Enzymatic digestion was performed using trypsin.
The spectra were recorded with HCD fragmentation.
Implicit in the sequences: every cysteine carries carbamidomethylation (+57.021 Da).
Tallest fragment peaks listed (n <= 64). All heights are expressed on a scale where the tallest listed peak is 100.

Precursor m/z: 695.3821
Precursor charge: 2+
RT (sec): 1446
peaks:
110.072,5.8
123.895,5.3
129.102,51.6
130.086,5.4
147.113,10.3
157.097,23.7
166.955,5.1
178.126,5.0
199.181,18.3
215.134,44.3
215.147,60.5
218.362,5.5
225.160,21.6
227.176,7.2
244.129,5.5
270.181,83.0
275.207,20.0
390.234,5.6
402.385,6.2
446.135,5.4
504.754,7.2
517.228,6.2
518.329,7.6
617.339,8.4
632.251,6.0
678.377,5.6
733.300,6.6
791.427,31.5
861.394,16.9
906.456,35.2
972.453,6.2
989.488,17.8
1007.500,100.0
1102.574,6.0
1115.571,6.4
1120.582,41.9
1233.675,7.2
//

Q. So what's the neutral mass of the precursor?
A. Neutral mass = 2 × (m/z − 1.00728) = 1388.750 Da.

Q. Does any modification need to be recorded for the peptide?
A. No, none to report.

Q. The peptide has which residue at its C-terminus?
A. Lysine, K.

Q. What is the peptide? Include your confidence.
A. GVLLTDGSEKDKK, probability 0.99

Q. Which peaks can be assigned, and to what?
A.
1007.500,y9
270.181,b3
129.102,a2
1120.582,y10
906.456,y8
791.427,y7
157.097,b2
275.207,y2
199.181,internal LL-CO
989.488,y9-H2O
147.113,y1
617.339,y11²⁺
518.329,y4
227.176,internal LL
1233.675,y11
1115.571,b11
1102.574,y10-H2O
390.234,y3
244.129,internal KD
130.086,y1-NH3

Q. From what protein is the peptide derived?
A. SWI/SNF-related matrix-associated actin-dependent regulator of chromatin subfamily A member 4 (SMARCA4, P51532, Homo sapiens), residues 1015 to 1027; number of other genes with the same peptide: 2.